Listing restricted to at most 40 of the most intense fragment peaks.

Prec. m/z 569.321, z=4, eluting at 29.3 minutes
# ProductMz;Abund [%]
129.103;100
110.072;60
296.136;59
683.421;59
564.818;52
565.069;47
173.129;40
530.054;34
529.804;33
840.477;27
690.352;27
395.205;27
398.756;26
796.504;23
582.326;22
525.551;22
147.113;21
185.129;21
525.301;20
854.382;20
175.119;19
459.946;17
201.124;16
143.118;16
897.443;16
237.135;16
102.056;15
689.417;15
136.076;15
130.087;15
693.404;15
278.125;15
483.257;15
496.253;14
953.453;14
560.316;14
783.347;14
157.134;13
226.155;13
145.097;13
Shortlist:
1. SAHVTVSGGTPKGEAVLGTHKLK [fairly high]
PTMs: none; Molecular formula: C99H168N30O31; Calculated monoisotopic mass: 2273.2492 Da; Matched intensity: 79%; Bonds covered: 10 of 22; Protein: Nucleolar and spindle-associated protein 1 (NUSAP1, Q9BXS6); Location: 305-327; Observed mass: 2273.255 Da
Fragment annotation: {"102.056": "Imm-E", "110.072": "Imm-H", "129.103": "y1-H2O", "130.087": "y1-NH3", "147.113": "y1", "173.129": "int VT-CO", "201.124": "int VT", "226.155": "int PK", "237.135": "int HV", "278.125": "b3-H2O", "296.136": "b3", "395.205": "b4", "398.756": "y7++", "459.946": "y13+++", "483.257": "int PKGEA", "496.253": "b5", "529.804": "y21++++", "530.054": "y21++++ isotope", "564.818": "precursor-H2O++++", "565.069": "precursor-NH3++++", "582.326": "int PKGEAV", "683.421": "y6", "689.417": "y13++", "690.352": "b15++", "796.504": "y7", "840.477": "y17++", "897.443": "b10"}

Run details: Sample from Homo sapiens. Digest: trypsin. Fragmentation method: HCD.